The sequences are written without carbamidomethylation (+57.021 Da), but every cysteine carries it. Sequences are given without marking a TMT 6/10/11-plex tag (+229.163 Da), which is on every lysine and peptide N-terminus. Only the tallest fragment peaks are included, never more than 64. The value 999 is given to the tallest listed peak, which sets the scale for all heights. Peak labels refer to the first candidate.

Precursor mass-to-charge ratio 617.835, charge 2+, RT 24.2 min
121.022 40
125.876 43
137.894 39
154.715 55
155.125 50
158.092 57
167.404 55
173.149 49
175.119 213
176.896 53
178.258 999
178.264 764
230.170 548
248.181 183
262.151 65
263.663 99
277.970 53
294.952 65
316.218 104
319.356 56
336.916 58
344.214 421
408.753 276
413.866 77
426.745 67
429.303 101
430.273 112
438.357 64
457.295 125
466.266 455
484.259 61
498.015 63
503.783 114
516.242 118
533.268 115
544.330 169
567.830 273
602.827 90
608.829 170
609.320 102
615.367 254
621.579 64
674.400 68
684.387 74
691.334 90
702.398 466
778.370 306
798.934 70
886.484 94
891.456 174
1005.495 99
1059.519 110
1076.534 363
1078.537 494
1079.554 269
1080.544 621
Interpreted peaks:
  158.092 y1-NH3
  175.119 y1
  230.170 tag ion
  262.151 y2
  316.218 a1
  344.214 b1
  429.303 a2
  457.295 b2
  516.242 y5-NH3
  533.268 y5
  544.330 b3
  608.829 precursor-H2O(2+)
  609.320 precursor-NH3(2+)
  615.367 b4
  674.400 a5
  684.387 b5-H2O
  691.334 y7
  702.398 b5
  778.370 y8
  886.484 b7
  891.456 y9
Peptide call: NISASPSSSR (prob. 99%)
PTMs: only the fixed ones
Elemental formula: C47[13C]4H88N15[15N]O19
Calculated monoisotopic mass: 1233.6516 Da
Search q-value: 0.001
Taxon: Cricetulus griseus
Neutral mass: 1233.655 Da

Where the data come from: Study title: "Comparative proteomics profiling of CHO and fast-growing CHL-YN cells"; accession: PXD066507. Organism: Cricetulus griseus. The sample was digested using trypsin. The spectra come from Orbitrap Fusion Lumos, and fragmentation was by HCD.